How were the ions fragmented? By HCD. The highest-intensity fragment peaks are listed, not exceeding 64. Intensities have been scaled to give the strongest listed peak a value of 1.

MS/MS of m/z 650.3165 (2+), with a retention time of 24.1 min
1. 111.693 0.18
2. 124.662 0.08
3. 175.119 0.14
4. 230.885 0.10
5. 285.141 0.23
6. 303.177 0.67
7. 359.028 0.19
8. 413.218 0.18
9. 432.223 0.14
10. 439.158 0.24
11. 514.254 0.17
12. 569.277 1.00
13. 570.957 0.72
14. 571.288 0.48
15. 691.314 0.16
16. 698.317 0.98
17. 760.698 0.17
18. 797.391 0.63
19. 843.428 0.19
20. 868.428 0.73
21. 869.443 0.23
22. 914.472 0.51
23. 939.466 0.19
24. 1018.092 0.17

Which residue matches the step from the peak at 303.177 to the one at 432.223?
Between the peaks lies a gap of 129.046, matching glutamate (E), for which the residue mass is 129.043.

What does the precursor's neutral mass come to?
1298.618 Da [(m/z − 1.00728) × 2].

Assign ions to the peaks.
y1+ 175.119, y2+ 303.177, y3+ 432.223, y4+ 569.277, y5+ 698.317, y6+ 797.391, b9+ 868.428, y8+ 939.466

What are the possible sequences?
VSSSAAVEHEQR
Match confidence: very strong, 99%

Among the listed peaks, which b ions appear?
b9.